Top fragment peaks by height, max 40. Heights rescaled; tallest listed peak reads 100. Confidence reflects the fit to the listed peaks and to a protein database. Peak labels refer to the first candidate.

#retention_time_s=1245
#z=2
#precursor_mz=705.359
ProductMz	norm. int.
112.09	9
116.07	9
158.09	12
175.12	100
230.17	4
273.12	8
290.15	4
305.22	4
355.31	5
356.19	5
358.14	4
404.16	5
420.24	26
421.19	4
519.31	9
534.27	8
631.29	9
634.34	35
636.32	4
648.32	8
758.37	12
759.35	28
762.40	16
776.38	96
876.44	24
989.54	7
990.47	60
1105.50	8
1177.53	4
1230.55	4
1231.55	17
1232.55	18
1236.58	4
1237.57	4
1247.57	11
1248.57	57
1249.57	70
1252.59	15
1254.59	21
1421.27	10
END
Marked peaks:
y1 +R 175.12
y2 +D 290.15
y3 +M 421.19
y4 +L 534.27
y5 +N 648.32
y6 +Q 776.38
y8 +VD 990.47
b1 +[TMTpro]-D 420.24
b2 +V 519.31
b3 +D 634.34
b4 +Q 762.40
b5 +N 876.44
b6 +L 989.54
y1-NH3 158.09
y2-NH3 273.12
y3-NH3 404.16
y5-NH3 631.29
y6-H2O 758.37
y6-NH3 759.35
int(QNL) 356.19
int(DQN) 358.14
Imm-R-NH3 112.09
cleaved tag 305.22
Rank 1: [TMTpro]-DVDQNLMDR 99%
Monoisotopic mass: 1408.6941 Da
Bonds covered: 8 of 8
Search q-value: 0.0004
Neutral mass: 1408.703 Da
Stretches of unproven order: none

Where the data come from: Species of origin: Mus musculus. Sample conditions: run type: fraction series; material: white adipose tissue; fraction: basic pH reverse phase fraction 12. Cleavage enzyme: trypsin. Instrument used: Q Exactive HF. Fragmentation used: HCD.